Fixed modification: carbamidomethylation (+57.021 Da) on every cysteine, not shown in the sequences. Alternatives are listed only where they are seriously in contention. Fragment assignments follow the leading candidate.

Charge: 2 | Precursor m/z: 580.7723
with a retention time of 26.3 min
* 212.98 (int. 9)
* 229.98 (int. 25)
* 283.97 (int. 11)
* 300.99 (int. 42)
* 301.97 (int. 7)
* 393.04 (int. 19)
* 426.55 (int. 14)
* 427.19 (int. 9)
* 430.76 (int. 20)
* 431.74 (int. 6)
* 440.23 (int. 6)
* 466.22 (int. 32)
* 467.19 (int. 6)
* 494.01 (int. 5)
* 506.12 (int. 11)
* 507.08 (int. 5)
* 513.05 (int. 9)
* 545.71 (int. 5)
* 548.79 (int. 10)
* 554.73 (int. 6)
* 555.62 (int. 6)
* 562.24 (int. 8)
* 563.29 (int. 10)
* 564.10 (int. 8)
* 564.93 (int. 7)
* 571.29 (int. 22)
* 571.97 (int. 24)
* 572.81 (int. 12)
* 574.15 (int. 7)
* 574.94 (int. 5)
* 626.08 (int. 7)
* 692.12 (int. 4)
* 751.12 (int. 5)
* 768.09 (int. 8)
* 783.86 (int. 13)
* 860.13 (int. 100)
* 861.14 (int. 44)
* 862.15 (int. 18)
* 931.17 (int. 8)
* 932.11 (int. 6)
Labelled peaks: 393.04 y3; 506.12 y4; 860.13 y8; 430.76 y8++; 466.22 y9++; 229.98 b2; 300.99 b3; 513.05 b5; 768.09 b8; 212.98 b2-NH3; 283.97 b3-NH3; 751.12 b8-NH3; 571.97 precursor-H2O++; 507.08 y4 13C; 861.14 y8 13C
Peptide candidates: {"NDAPDAAIAM(+15.99)R": 0.99}
Modifications: oxidation on M10
Calculated mass: 1159.5292 Da
Precursor error: +0.8 ppm
Backbone bonds with an ion: 5 of 10
Neutral mass: 1159.530 Da

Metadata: Cleavage enzyme: trypsin. Precursors were fragmented using CID. Fragment m/z values are accurate only to about 0.5.